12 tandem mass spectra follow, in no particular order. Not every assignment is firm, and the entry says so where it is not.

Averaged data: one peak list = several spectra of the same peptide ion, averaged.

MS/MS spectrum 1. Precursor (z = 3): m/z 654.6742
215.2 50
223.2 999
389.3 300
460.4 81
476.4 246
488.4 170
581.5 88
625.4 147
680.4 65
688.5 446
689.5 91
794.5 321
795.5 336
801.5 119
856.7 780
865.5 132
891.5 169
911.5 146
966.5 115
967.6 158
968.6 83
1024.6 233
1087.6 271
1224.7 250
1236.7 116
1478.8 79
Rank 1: HLPQYVHGTQLPDLESK
Confidence: good
Identified fragments: 688.5 y6, 801.5 y7, 1087.6 y10, 1224.7 y11, 856.7 y15^2+, 581.5 b10^2+, 911.5 y8-H2O, 223.2 a2, 476.4 y4 or b4, 689.5 y6 M+1

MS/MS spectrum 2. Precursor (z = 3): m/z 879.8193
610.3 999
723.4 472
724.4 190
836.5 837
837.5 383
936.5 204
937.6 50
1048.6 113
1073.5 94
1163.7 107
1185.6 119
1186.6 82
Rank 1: GFLGAQQLDAALTGMDLVIIPAGLPR
Confidence: tentative
Identified fragments: 610.3 y6, 723.4 y7, 836.5 y8, 1048.6 y10, 1163.7 y11, 1185.6 b12, 724.4 y7 M+1, 837.5 y8 M+1, 1186.6 b12 M+1

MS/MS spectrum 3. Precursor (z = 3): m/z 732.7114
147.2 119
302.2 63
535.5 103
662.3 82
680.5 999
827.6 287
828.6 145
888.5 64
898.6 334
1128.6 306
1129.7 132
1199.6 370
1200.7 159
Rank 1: IGHVQYSLVAGDEFPGHTLR
Confidence: good
Identified fragments: 680.5 y6, 827.6 y7, 1128.6 y10, 1199.6 y11, 535.5 b5, 898.6 b8, 662.3 y6-H2O, 828.6 y7 M+1, 1129.7 y10 M+1, 1200.7 y11 M+1

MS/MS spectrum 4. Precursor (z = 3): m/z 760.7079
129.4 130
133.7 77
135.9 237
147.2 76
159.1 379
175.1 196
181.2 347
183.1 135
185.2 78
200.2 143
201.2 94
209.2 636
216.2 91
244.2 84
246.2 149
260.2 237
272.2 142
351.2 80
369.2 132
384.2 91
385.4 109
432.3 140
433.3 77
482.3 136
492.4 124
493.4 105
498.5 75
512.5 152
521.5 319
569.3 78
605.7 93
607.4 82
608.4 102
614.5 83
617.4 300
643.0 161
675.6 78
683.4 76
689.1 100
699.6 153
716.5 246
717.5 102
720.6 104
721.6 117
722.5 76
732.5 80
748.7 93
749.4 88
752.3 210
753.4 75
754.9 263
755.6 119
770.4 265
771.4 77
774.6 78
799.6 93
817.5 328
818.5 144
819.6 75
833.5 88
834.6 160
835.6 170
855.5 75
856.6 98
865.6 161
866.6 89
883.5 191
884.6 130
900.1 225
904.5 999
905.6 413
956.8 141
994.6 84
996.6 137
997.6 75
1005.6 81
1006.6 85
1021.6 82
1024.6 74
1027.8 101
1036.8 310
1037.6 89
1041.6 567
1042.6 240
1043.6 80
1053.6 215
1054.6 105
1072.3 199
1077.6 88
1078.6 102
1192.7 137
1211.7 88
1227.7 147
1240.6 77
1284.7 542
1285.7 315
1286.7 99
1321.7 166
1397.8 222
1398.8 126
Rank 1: HAC(cam)ISNSIIGWHSTVGQWAR
Confidence: firm
Identified fragments: 175.1 y1, 246.2 y2, 432.3 y3, 617.4 y5, 716.5 y6, 817.5 y7, 904.5 y8, 1041.6 y9, 521.5 y9^2+, 1227.7 y10, 614.5 y10^2+, 1284.7 y11, 643.0 y11^2+, 1397.8 y12, 699.6 y12^2+, 799.6 y14^2+, 856.6 y15^2+, 900.1 y16^2+, 956.8 y17^2+, 1036.8 y18^2+, 1072.3 y19^2+, 209.2 b2, 369.2 b3, 185.2 b3^2+, 482.3 b4, 569.3 b5, 683.4 b6, 770.4 b7, 883.5 b8, 996.6 b9, 689.1 b12^2+, 732.5 b13^2+, 1024.6 y9-NH3, 351.2 b3-H2O, 181.2 a2, 855.5 a8, 1053.6 b10 or b19^2+, 754.9 p-H2O^3+, 159.1 imm. W, 717.5 y6 M+1, 771.4 b7 M+1, 818.5 y7 M+1, 884.6 b8 M+1, 905.6 y8 M+1, 997.6 b9 M+1, 1042.6 y9 M+1, 1285.7 y11 M+1, 1398.8 y12 M+1

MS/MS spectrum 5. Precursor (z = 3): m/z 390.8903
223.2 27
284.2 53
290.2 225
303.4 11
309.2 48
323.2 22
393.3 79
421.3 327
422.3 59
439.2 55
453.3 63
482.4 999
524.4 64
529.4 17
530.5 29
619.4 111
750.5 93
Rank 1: HAVIMHPLPR
Confidence: good
Identified fragments: 482.4 y4, 619.4 y5, 750.5 y6, 421.3 b4, 290.2 b3-H2O, 393.3 a4, 422.3 b4 M+1

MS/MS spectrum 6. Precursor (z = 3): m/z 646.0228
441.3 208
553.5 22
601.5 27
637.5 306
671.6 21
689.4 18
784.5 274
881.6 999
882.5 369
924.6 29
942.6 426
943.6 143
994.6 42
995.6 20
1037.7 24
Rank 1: KLGTVTVQDLPFFDTVR
Confidence: good
Identified fragments: 637.5 y5, 784.5 y6, 881.6 y7, 441.3 y7^2+, 994.6 y8, 942.6 b9, 924.6 b9-H2O, 1037.7 b10-H2O, 671.6 a7, 882.5 y7 M+1, 943.6 b9 M+1, 995.6 y8 M+1

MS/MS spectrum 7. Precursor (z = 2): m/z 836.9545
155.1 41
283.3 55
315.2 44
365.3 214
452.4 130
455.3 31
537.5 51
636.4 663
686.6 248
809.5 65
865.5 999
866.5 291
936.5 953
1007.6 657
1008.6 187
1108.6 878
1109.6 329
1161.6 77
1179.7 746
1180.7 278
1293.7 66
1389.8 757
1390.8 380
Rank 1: GLIPLATAAGGDGFASVR
Confidence: good
Identified fragments: 636.4 y6, 865.5 y9, 936.5 y10, 1007.6 y11, 1108.6 y12, 1179.7 y13, 1389.8 y15, 1161.6 y13-H2O, 686.6 y15-H2O^2+, 537.5 a6, 866.5 y9 M+1, 1008.6 y11 M+1, 1109.6 y12 M+1, 1180.7 y13 M+1, 1390.8 y15 M+1

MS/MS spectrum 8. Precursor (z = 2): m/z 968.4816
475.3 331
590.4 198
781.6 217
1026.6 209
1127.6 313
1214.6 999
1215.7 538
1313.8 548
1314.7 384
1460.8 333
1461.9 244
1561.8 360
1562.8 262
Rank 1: GFAVTFVSTEAVHDQTAR
Confidence: good
Identified fragments: 475.3 y4, 590.4 y5, 1026.6 y9, 1127.6 y10, 1214.6 y11, 1313.8 y12, 1460.8 y13, 1561.8 y14, 781.6 y14^2+, 1215.7 y11 M+1, 1314.7 y12 M+1, 1562.8 y14 M+1

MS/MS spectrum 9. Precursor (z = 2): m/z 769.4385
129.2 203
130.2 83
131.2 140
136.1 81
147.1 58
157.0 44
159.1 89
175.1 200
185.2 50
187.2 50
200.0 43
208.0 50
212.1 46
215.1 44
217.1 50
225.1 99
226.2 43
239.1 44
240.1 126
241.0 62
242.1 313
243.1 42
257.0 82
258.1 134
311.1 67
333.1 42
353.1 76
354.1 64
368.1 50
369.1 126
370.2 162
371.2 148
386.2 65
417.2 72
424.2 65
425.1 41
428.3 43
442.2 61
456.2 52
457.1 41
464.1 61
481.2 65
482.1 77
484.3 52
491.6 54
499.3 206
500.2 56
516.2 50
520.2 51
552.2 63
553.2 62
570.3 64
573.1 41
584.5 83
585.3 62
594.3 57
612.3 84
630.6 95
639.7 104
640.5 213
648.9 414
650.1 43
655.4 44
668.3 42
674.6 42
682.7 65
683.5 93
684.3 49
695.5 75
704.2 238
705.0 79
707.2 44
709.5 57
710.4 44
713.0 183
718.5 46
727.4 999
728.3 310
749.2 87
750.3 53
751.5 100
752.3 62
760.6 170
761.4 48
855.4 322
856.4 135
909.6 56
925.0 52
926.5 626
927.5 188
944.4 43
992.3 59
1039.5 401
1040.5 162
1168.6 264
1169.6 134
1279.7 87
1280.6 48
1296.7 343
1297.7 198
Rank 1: IQQELAKPNVLER
Confidence: firm
Identified fragments: 175.1 y1, 417.2 y3, 516.2 y4, 727.4 y6, 855.4 y7, 428.3 y7^2+, 926.5 y8, 1039.5 y9, 1168.6 y10, 1296.7 y11, 648.9 y11^2+, 713.0 y12^2+, 242.1 b2, 370.2 b3, 612.3 b5, 683.5 b6, 157.0 y1-H2O, 1279.7 y11-NH3, 225.1 b2-NH3, 353.1 b3-NH3, 481.2 b4-H2O, 482.1 b4-NH3, 594.3 b5-H2O, 499.3 b4 or y4-NH3, 760.6 p-H2O^2+, 684.3 b6 M+1, 728.3 y6 M+1, 856.4 y7 M+1, 927.5 y8 M+1, 1040.5 y9 M+1, 1169.6 y10 M+1, 1280.6 y11-NH3 M+1, 1297.7 y11 M+1

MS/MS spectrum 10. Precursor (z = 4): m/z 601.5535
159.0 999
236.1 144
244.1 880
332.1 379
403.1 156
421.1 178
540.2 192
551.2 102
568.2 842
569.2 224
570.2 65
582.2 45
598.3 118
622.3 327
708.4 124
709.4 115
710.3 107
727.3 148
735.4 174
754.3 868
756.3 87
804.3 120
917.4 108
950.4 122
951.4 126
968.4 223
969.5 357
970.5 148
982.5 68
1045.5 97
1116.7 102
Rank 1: HPDAFWVDFGDFSFLHIKPK
Confidence: firm
Identified fragments: 244.1 y2, 622.3 y5, 735.4 y6, 969.5 y8, 1116.7 y9, 756.3 y19^3+, 421.1 b4, 568.2 b5, 754.3 b6, 968.4 b8, 332.1 b3-H2O, 403.1 b4-H2O, 950.4 b8-H2O, 540.2 a5, 159.0 imm. W, 569.2 b5 M+1, 970.5 y8 M+1

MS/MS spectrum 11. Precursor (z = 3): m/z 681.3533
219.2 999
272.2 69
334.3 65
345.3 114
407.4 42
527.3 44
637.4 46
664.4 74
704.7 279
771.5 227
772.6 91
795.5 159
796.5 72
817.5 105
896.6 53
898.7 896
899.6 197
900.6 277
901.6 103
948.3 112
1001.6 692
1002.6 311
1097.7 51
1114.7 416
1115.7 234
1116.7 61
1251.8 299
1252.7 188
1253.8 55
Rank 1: FVSWDGVHLTEAANAVVAR
Confidence: firm
Identified fragments: 345.3 y3, 771.5 y8, 900.6 y9, 1001.6 y10, 1114.7 y11, 1251.8 y12, 704.7 y14^2+, 898.7 y17^2+, 948.3 y18^2+, 334.3 b3, 1097.7 y11-NH3, 219.2 a2, 664.4 a6, 772.6 y8 M+1, 901.6 y9 M+1, 1002.6 y10 M+1, 1115.7 y11 M+1, 1252.7 y12 M+1

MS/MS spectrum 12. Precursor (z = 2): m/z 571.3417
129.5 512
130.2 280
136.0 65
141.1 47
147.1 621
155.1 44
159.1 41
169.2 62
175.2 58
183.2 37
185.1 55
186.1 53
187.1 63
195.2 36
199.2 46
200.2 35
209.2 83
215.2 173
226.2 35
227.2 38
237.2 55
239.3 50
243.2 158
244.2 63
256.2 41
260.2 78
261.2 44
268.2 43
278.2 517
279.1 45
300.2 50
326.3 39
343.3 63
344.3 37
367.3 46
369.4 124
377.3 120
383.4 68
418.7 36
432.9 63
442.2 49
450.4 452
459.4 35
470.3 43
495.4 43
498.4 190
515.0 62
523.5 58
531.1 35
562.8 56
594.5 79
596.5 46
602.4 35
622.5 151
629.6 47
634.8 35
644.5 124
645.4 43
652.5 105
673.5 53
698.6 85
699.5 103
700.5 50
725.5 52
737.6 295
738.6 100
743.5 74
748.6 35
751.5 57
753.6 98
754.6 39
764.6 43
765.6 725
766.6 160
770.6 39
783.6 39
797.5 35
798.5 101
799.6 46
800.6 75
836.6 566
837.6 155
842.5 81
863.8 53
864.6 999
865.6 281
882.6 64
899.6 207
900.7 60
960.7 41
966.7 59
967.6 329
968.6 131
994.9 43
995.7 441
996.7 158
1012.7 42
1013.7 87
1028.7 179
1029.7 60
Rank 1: IEVRPGIVMK
Confidence: firm
Identified fragments: 147.1 y1, 278.2 y2, 377.3 y3, 644.5 y6, 800.6 y7, 899.6 y8, 450.4 y8^2+, 1028.7 y9, 243.2 b2, 498.4 b4, 652.5 b6, 765.6 b7, 864.6 b8, 995.7 b9, 130.2 y1-NH3, 260.2 y2-H2O, 882.6 y8-NH3, 215.2 a2, 470.3 a4, 645.4 y6 M+1, 766.6 b7 M+1, 865.6 b8 M+1, 900.7 y8 M+1, 996.7 b9 M+1, 1029.7 y9 M+1

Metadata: The sample was prepared from Zea mays. These are HCD spectra. Expect fragment mass errors of up to 0.5 m/z.